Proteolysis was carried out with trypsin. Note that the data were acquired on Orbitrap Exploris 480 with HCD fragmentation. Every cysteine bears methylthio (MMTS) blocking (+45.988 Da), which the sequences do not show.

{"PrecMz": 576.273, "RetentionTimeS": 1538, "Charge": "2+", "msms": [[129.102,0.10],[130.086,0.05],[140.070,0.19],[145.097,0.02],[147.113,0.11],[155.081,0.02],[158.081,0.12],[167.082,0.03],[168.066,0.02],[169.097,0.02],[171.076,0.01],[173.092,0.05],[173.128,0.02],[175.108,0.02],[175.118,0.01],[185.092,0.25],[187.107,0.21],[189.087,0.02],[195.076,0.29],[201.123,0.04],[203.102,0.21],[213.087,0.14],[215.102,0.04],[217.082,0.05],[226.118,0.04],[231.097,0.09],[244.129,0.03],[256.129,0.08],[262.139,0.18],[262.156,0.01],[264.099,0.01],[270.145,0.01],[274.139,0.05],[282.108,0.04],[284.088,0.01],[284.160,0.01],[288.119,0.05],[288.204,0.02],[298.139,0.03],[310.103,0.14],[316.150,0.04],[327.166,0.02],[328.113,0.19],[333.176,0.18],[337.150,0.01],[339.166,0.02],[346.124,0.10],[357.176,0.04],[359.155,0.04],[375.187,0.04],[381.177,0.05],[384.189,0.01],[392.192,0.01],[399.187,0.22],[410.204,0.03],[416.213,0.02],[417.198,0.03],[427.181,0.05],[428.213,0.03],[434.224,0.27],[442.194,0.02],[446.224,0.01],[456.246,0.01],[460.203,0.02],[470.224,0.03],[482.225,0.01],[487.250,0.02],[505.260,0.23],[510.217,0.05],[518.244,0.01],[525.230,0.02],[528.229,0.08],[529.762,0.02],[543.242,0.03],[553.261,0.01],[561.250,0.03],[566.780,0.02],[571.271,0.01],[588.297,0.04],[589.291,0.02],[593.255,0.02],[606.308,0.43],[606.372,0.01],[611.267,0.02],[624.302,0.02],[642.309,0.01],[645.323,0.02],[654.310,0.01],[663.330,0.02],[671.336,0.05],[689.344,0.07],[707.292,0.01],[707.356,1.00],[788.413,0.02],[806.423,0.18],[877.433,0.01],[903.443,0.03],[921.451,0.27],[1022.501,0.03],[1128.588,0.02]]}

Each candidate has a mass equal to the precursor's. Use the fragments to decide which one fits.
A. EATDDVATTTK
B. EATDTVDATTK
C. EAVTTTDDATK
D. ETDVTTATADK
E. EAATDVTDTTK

D (ETDVTTATADK).

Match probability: 99%
Matched peaks:
* 147.113 = y1
* 262.139 = y2
* 333.176 = y3
* 434.224 = y4
* 505.260 = y5
* 606.308 = y6
* 707.356 = y7
* 806.423 = y8
* 921.451 = y9
* 1022.501 = y10
* 231.097 = b2
* 346.124 = b3
* 129.102 = y1-H2O
* 130.086 = y1-NH3
* 244.129 = y2-H2O
* 316.150 = y3-NH3
* 416.213 = y4-H2O
* 417.198 = y4-NH3
* 487.250 = y5-H2O
* 588.297 = y6-H2O
* 689.344 = y7-H2O
* 788.413 = y8-H2O
* 903.443 = y9-H2O
* 213.087 = b2-H2O
* 328.113 = b3-H2O
* 427.181 = b4-H2O
* 528.229 = b5-H2O
* 203.102 = a2
* 145.097 = TA-CO internal
* 155.081 = TA-H2O internal
* 173.092 = TA internal
* 173.128 = VT-CO internal
* 187.107 = DV-CO internal
* 189.087 = TD-CO internal
* 201.123 = VT internal
* 215.102 = DV internal
* 217.082 = TD internal
* 256.129 = TTA-H2O internal
* 274.139 = TTA internal
* 288.119 = TAD internal
* 359.155 = ATAD internal
* 375.187 = TTAT internal